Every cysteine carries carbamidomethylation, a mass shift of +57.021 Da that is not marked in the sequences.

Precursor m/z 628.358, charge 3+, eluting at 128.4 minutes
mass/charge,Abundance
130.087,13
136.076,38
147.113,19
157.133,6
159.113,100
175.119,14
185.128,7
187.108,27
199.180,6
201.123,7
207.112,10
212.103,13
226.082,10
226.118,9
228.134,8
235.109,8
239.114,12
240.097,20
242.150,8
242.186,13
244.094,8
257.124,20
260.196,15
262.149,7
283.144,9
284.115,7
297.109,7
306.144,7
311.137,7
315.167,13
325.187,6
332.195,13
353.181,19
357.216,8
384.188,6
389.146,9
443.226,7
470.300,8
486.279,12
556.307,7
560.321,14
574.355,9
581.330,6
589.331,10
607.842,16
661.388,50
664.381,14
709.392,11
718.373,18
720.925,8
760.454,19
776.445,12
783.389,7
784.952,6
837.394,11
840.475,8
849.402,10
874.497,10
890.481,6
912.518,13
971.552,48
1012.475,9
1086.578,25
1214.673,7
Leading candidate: SVQQLLKDPNVSNSLIK
Confidence: confident
Runners-up: none found
Mods: none
Bonds covered: 13 of 16
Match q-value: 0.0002
Measured neutral mass: 1882.052 Da
Order not fixed by the main ion series: S1-V2, N13-L15
Annotated peaks: y1-NH3 at 130.087 | y1 at 147.113 | a2 at 159.113 | b2 at 187.108 | int. SL at 201.123 | int. PN at 212.103 | int. VQ at 228.134 | int. QL at 242.150 | y2-H2O at 242.186 | int. QQ at 257.124 | y2 at 260.196 | b3 at 315.167 | int. LKD at 357.216 | b4 at 443.226 | int. LLKD at 470.300 | y9^2+ at 486.279 | b5 at 556.307 | y5 at 574.355 | y11^2+ at 607.842 | y6 at 661.388 | y12^2+ at 664.381 | y13^2+ at 720.925 | y7 at 760.454 | y14-NH3^2+ at 776.445 | y14^2+ at 784.952 | y15-NH3^2+ at 840.475 | y8 at 874.497 | b8 at 912.518 | y9 at 971.552 | y10 at 1086.578 | y11 at 1214.673

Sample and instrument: The analysed material came from Phormidium sp. OSCR. Sample details: material: cell pellet; treatment: 13C-bicarbonate (2% 13C); setting: stirred photobioreactor, 16:8 h light:dark. Digestion enzyme: trypsin. Fragmentation was carried out by HCD, with Q Exactive as the instrument.